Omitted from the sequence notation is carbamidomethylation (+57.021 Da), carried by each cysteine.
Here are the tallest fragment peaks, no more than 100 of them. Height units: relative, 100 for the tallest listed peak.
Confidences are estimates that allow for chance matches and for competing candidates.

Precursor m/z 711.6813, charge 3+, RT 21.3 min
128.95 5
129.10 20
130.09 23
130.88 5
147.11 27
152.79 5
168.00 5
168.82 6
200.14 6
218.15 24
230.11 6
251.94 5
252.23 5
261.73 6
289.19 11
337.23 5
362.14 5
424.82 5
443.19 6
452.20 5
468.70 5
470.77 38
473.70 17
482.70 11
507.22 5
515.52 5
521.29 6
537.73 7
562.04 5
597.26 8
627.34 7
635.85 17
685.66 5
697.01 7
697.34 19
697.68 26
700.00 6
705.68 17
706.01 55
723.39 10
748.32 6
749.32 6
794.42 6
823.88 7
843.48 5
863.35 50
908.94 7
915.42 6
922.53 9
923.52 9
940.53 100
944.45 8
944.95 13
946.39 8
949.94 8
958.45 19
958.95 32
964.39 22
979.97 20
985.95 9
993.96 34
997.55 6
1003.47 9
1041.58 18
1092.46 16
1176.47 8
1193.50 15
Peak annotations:
129.10	y1-H2O
130.09	y1-NH3
147.11	y1
200.14	y2-H2O
218.15	y2
230.11	internal TQ
289.19	y3
470.77	y9++
473.70	b9-H2O++
482.70	b9++
521.29	y10++
537.73	b10-H2O++
597.26	b11++
635.85	y12++
705.68	precursor-H2O+++
706.01	precursor-NH3+++
748.32	b7
843.48	y8
863.35	b8
940.53	y9
946.39	b9-H2O
949.94	b18-NH3++
958.45	b18++
958.95	b18++ isotope
964.39	b9
993.96	b19++
1041.58	y10
1092.46	b10
1176.47	b11-NH3
1193.50	b11
Rank 1: (+43.01)-ASSRSSEDTQTPAQRQAAAK
Est. probability: 25%

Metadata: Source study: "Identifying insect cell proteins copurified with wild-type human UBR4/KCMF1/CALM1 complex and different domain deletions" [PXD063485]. Origin (species): Trichoplusia ni. Experimental condition: strain: High Five cells; material: purified recombinant human UBR4/KCMF1/CALM1 complex with copurified insect proteins; extract: HisTrap affinity and size-exclusion purification. The enzyme used for digestion was trypsin. Fragment spectra were generated by HCD and measured on Orbitrap Exploris 480.